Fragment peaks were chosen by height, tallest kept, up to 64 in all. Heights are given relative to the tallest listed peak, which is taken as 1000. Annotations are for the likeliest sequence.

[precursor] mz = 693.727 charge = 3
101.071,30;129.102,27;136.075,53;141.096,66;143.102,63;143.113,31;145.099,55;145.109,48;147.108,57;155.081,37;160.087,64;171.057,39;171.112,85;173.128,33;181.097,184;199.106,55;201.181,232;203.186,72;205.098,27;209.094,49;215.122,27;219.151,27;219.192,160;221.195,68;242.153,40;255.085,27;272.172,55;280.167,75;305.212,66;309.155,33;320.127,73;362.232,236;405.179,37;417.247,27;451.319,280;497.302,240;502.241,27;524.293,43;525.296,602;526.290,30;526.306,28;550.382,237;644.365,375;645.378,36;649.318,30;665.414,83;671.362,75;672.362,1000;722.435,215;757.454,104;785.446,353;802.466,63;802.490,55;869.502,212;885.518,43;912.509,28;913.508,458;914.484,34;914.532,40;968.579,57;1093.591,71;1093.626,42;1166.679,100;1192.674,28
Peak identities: 101.071 [Q immonium]; 136.075 [Y immonium]; 171.112 [int PT-CO]; 181.097 [int PT-H2O]; 199.106 [int PT]; 205.098 [int FG]; 305.212 [intact tag]; 362.232 [b1]; 451.319 [y1]; 497.302 [a2]; 525.296 [b2]; 526.306 [y7-H2O++]; 550.382 [y2]; 644.365 [a3]; 665.414 [y3]; 672.362 [b3]; 722.435 [y4]; 757.454 [a4]; 785.446 [b4]; 869.502 [y5]; 885.518 [a5]; 913.508 [b5]; 968.579 [y6]; 1093.591 [b7-H2O]; 1166.679 [y8]; 1192.674 [b8-H2O]
Sequence: (+304.21)-GYFIQPTVFGDVK(+304.21) (99%)
Molecular formula: C85[13C]14H151N21[15N]2O25
Monoisotopic mass: 2078.1662 Da
Explained intensity: 72%
Bond coverage: 11 of 12
Species: Mus musculus
Stretches of unproven order: P6-T7

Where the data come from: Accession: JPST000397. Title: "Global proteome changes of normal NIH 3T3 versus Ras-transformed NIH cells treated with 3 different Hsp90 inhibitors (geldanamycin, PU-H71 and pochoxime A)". Sample species: Mus musculus. Conditions of this sample: material: cultured fibroblast cells; time: 24 h treatment; medium: DMEM with 10% fetal bovine serum; mixed in run: normal NIH-3T3 and Ras-transformed NIH-3T3 cells treated with vehicle (DMSO), geldanamycin, PU-H71 or pochoxime A. The digestion used trypsin. The instrument used was TripleTOF 5600.